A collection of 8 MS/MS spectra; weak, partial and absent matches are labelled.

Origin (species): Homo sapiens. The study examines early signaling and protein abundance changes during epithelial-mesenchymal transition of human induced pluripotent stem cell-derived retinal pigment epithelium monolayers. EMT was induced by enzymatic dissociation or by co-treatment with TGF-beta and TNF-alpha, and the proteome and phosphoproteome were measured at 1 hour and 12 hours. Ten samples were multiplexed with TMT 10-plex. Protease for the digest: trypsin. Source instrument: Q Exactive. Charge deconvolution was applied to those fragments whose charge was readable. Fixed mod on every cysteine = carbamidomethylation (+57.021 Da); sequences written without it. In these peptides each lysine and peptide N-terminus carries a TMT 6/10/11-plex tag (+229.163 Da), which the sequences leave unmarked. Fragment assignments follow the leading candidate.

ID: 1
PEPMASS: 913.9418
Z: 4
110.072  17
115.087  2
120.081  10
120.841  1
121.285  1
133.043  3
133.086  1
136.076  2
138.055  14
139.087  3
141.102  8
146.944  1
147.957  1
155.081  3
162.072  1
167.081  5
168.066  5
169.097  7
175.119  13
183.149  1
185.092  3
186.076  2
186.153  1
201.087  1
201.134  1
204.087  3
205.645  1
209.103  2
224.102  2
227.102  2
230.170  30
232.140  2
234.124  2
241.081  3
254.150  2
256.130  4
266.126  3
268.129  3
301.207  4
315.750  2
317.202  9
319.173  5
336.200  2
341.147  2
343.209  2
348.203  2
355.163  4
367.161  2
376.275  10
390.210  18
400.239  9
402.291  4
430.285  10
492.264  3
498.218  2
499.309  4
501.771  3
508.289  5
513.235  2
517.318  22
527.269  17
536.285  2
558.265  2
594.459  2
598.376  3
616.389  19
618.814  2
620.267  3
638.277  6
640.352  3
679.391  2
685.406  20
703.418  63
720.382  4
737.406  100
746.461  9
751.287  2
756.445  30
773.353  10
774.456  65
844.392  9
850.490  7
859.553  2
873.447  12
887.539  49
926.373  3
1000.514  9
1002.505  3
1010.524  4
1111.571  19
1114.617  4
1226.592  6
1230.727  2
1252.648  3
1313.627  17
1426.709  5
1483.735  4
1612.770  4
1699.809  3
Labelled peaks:
175.119 → y1 +R
232.140 → y2 +G
319.173 → y3 +S
390.210 → y4 +A
527.269 → y5 +H
640.352 → y6 +L
737.406 → y7 +P
850.490 → y8 +I
1010.524 → y9 +C
1111.571 → y10 +T
1226.592 → y11 +D
1313.627 → y12 +S
1426.709 → y13 +L
1483.735 → y14 +G
1612.770 → y15 +E
1699.809 → y16 +S
317.202 → b1 +S
430.285 → b2 +I
517.318 → b3 +S
616.389 → b4 +V
703.418 → b5 +S
774.456 → b6 +A
887.539 → b7 +L
720.382 → y7-NH3
499.309 → b3-H2O
598.376 → b4-H2O
685.406 → b5-H2O
756.445 → b6-H2O
402.291 → a2
746.461 → a6
141.102 → int PA-CO
167.081 → int PS-H2O
169.097 → int PA
185.092 → int PS
209.103 → int HA
256.130 → int PAS
348.203 → int PLH
110.072 → immonium H
120.081 → immonium F
133.043 → immonium C(cam)
230.170 → tag ion
ID: SISVSALPASDS[+79.9663]PTPSFSEGLSDTCIPLHASGR
Probability: 0.50
Other possibilities: SISVSALPASDSPT[+79.9663]PSFSEGLSDTCIPLHASGR - 0.20; SISVSALPAS[+79.9663]DSPTPSFSEGLSDTCIPLHASGR - 0.15; SISVSALPASDSPTPS[+79.9663]FSEGLSDTCIPLHASGR - 0.10
These differ only in where the modification sits.
Species: Homo sapiens

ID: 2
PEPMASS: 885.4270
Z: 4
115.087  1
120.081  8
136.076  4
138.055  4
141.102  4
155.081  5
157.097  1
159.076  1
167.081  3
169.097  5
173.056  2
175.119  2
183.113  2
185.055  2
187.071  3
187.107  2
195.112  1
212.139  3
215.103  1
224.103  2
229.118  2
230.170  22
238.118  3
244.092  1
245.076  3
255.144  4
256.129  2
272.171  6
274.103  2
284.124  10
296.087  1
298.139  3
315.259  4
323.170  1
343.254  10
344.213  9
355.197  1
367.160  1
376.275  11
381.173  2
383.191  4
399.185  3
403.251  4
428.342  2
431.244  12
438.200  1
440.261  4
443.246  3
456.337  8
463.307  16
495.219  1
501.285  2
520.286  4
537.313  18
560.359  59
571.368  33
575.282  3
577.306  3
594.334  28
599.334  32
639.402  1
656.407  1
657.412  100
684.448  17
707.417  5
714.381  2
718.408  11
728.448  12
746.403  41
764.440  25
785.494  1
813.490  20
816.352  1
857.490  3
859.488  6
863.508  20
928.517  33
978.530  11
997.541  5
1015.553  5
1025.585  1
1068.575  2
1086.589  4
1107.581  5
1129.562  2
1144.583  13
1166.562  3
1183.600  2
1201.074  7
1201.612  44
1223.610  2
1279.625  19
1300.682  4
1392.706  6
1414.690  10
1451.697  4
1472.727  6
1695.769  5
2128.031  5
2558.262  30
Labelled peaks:
376.275 → y1 +K
463.307 → y2 +S
560.359 → y3 +P
657.412 → y4 +P
728.448 → y5 +A
857.490 → y6 +E
1025.585 → y8 +PA
343.254 → b1 +L
456.337 → b2 +I
571.368 → b3 +D
684.448 → b4 +L
813.490 → b5 +E
928.517 → b6 +D
1015.553 → b7 +S
1086.589 → b8 +A
1201.612 → b9 +D
1300.682 → b10 +V
1472.727 → b12 +GD
272.171 → y3-NH3++
639.402 → y4-H2O
997.541 → b7-H2O
1068.575 → b8-H2O
1183.600 → b9-H2O
315.259 → a1
428.342 → a2
785.494 → a5
141.102 → int PA-CO
155.081 → int PG
157.097 → int VG
159.076 → int SA
169.097 → int PA
173.056 → int GD
187.071 → int AD
187.107 → int DV-CO
195.112 → int PP
215.103 → int DV
229.118 → int ID
244.092 → int DQ
245.076 → int ED
274.103 → int DSA
284.124 → int PGE
298.139 → int PAE
383.191 → int PGEV
136.076 → immonium Y
230.170 → tag ion
ID: LIDLEDSADVGDQPGEVGYSGS[+79.9663]PAEAPPSK
Probability: 0.60
Other possibilities: LIDLEDSADVGDQPGEVGYS[+79.9663]GSPAEAPPSK - 0.20; LIDLEDSADVGDQPGEVGY[+79.9663]SGSPAEAPPSK - 0.15
These differ only in where the modification sits.
Species: Homo sapiens

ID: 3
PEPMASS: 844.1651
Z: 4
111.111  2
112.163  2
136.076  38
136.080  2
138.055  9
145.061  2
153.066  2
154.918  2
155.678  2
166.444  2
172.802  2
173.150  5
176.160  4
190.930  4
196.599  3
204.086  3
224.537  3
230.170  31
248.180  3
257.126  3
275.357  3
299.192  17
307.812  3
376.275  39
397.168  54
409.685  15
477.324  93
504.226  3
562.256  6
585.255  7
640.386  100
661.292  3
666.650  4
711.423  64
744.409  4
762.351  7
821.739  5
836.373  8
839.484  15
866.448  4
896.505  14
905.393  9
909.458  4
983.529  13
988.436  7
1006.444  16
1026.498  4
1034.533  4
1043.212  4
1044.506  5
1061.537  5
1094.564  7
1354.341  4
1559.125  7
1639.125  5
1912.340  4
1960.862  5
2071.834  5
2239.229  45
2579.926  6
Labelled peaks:
376.275 → y1 +K
477.324 → y2 +T
640.386 → y3 +Y
711.423 → y4 +A
839.484 → y6 +GA
896.505 → y7 +G
983.529 → y8 +S
397.168 → b1 +S[+79.9663]
836.373 → b6
905.393 → b7-H2O
1006.444 → b8-H2O
145.061 → int GS
257.126 → int GGAA
744.409 → int QKEE
136.076 → immonium Y
230.170 → tag ion
ID: S[+79.9663]PPSTGSTYGSSQKEESAASGGAAYTK
Probability: 0.90
Other possibilities: nothing close
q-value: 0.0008
Species: Homo sapiens
Stretches of unproven order: P2-G6, S7-A19, G22-A23

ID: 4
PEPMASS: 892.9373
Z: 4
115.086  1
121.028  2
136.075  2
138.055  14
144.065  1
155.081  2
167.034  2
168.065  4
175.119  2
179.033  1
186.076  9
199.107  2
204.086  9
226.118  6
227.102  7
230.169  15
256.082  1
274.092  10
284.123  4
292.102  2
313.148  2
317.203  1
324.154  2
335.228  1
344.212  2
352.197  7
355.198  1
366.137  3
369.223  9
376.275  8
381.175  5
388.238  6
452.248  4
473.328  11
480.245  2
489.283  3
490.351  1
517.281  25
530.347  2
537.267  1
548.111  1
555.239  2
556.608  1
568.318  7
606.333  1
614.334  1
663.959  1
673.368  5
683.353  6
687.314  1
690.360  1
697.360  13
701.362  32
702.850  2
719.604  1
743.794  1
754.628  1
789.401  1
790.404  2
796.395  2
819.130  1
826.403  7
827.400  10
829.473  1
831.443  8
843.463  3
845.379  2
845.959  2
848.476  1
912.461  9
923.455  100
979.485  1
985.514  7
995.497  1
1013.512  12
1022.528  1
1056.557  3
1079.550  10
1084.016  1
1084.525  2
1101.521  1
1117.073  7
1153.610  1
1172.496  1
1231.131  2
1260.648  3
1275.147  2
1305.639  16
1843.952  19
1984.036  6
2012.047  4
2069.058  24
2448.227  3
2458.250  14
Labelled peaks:
175.119 → y1 +R
369.223 → y3 +PP
568.318 → y5 +AQ
697.360 → y6 +E
826.403 → y7 +E
923.455 → y8 +P
1022.528 → y9 +V
1079.550 → y10 +G
1305.639 → y12 +PE
388.238 → b2 +GT
517.281 → b3 +E
614.334 → b4 +P
701.362 → b5 +S
912.461 → b8 +PGG
1013.512 → b9 +T
1084.016 → b20++
352.197 → y3-NH3
1117.073 → y22-H3PO4++
2458.250 → y24-H3PO4
683.353 → b5-H2O
995.497 → b9-H2O
1843.952 → b17-H3PO4
2012.047 → b19-H3PO4
2069.058 → b20-H3PO4
489.283 → a3
673.368 → a5
985.514 → a9
155.081 → int PG
199.107 → int TP
226.118 → int PQ
227.102 → int EP
284.123 → int PEG
313.148 → int QPS
324.154 → int PPE
381.175 → int GPPE
480.245 → int PPEGV
555.239 → int PEEAQ
230.169 → tag ion
1084.525 → b20++ isotope
ID: GTEPSPGGTPQPSRPVS[+79.9663]PAGPPEGVPEEAQPPR
Probability: 0.70
Other possibilities: GTEPSPGGTPQPS[+79.9663]RPVSPAGPPEGVPEEAQPPR - 0.30
These differ only in where the modification sits.
Species: Homo sapiens

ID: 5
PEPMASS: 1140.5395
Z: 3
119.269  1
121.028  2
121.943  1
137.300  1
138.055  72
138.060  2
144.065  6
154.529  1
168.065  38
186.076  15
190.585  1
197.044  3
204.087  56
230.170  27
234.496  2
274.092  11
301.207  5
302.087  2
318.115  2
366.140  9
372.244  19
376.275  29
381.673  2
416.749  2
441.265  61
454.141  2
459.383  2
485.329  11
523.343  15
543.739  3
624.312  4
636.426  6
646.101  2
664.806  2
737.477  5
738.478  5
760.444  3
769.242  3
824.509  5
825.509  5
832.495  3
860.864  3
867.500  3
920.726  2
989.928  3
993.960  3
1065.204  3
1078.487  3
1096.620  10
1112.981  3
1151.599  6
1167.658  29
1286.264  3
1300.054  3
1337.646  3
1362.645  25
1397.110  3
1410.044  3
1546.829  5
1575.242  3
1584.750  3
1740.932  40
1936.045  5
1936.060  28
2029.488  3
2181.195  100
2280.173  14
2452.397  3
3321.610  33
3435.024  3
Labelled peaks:
376.275 → y1 +K
523.343 → y2 +F
636.426 → y3 +L
737.477 → y4 +T
824.509 → y5 +S
1096.620 → y8 +GSQ
1167.658 → y9 +A
832.495 → b5-H3PO4
416.749 → b5-H3PO4++
624.312 → b9-H3PO4++
1362.645 → b10-H3PO4
230.170 → tag ion
825.509 → y5 isotope
ID: LTRYS[+79.9663]QGDDDGSSSSGGSSVAGSQSTLFK
Probability: 0.60
Other possibilities: LT[+79.9663]RYSQGDDDGSSSSGGSSVAGSQSTLFK - 0.25
These differ only in where the modification sits.
Species: Homo sapiens

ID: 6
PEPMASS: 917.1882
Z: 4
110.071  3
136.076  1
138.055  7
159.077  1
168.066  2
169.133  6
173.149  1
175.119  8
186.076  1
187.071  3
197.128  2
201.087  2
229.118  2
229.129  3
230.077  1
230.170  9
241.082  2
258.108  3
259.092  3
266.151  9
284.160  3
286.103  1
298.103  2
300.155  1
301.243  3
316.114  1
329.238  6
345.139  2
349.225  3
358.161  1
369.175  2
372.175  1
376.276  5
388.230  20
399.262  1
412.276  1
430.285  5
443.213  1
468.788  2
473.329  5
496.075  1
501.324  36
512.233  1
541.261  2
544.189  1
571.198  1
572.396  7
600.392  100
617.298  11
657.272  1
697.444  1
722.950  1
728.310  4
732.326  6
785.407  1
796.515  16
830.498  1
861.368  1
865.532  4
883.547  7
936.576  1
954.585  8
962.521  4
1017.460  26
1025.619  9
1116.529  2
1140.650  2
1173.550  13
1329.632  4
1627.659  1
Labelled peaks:
175.119 → y1 +R
388.230 → y4 +AAA
617.298 → y6 +ND
732.326 → y7 +D
861.368 → y8 +E
1017.460 → y10 +VG
1116.529 → y11 +V
1173.550 → y12 +G
1329.632 → y14 +GV
329.238 → b1 +V
430.285 → b2 +T
501.324 → b3 +A
600.392 → b4 +V
697.444 → b5 +P
796.515 → b6 +V
883.547 → b7 +S
954.585 → b8 +A
1025.619 → b9 +A
1140.650 → b10 +D
229.129 → y2-NH3
412.276 → b2-H2O
865.532 → b7-H2O
936.576 → b8-H2O
301.243 → a1
473.329 → a3
572.396 → a4
159.077 → int SA
169.133 → int VP-CO
187.071 → int AD
197.128 → int VP
201.087 → int AE
229.118 → int EV
230.077 → int DN
241.082 → int EE-H2O
258.108 → int AAD
259.092 → int EE
266.151 → int PVS-H2O
284.160 → int PVS
298.103 → int EEG-H2O
300.155 → int AEV
316.114 → int EEG
345.139 → int SAAD
358.161 → int EVE
372.175 → int EEL
443.213 → int EELA
541.261 → int PVSAAD
230.170 → tag ion
ID: VTAVPVSAADS[+79.9663]TEELAEVEEGVGVVGEDNDAAAR
Probability: 0.65
Other possibilities: VTAVPVSAADST[+79.9663]EELAEVEEGVGVVGEDNDAAAR - 0.35
These differ only in where the modification sits.
Species: Homo sapiens

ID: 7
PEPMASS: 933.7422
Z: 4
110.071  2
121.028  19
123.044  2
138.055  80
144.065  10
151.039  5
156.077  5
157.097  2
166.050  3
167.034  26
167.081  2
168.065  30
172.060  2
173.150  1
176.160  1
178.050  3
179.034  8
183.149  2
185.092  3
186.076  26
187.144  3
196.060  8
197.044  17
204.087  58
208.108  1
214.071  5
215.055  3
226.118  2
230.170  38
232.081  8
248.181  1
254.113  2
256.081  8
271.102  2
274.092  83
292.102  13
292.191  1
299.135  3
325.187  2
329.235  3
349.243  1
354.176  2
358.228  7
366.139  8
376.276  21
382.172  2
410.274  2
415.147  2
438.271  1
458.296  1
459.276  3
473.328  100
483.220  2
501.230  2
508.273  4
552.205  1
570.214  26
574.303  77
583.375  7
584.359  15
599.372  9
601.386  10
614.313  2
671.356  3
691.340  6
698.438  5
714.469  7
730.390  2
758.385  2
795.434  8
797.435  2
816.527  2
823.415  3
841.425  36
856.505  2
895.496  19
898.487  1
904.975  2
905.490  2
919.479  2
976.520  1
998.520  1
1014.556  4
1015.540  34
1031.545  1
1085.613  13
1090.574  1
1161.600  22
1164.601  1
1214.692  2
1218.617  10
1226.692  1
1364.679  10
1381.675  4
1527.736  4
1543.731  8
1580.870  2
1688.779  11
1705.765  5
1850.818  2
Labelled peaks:
376.276 → y1 +K
473.328 → y2 +P
601.386 → y3 +Q
714.469 → y4 +I
1214.692 → y9
358.228 → b1 +Q
459.276 → b2 +T
574.303 → b3 +D
671.356 → b4 +P
758.385 → b5 +S
583.375 → y3-H2O
584.359 → y3-NH3
841.425 → b6-H3PO4
730.390 → a5
325.187 → int PLGG
354.176 → int PQQ
438.271 → int PLGGI
483.220 → int PQQE
501.230 → int PSSQT
614.313 → int PSSQTI
230.170 → tag ion
ID: QTDPST[+79.9663]PQQESSKPLGGIQPSSQTIQPK
Probability: 0.80
Other possibilities: nothing close

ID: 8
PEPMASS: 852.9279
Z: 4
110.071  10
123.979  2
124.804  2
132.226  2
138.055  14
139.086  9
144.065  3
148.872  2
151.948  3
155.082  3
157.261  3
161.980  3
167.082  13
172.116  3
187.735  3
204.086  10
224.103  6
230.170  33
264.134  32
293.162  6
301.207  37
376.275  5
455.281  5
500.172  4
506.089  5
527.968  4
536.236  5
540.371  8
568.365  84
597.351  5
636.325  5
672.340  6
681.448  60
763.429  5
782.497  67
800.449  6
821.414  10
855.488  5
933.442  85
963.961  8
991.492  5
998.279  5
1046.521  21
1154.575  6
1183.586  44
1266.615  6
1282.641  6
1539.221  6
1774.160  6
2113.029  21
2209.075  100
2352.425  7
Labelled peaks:
672.340 → y6
933.442 → y9 +SSS
1046.521 → y10 +I
1183.586 → y11 +H
1282.641 → y12 +V
2209.075 → y20
301.207 → b1 +A
455.281 → b3 +PG
568.365 → b4 +L
681.448 → b5 +I
782.497 → b6 +T
963.961 → y17-NH3++
540.371 → a4
155.082 → int PG
110.071 → immonium H
230.170 → tag ion
ID: APGLITPGS[+79.9663]PPPAQQNQYVHISSSPQNTGR
Probability: 0.90
Other possibilities: nothing close
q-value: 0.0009
Species: Homo sapiens
Stretches of unproven order: P2-G3, P7-P10, P11-Y18, P25-R30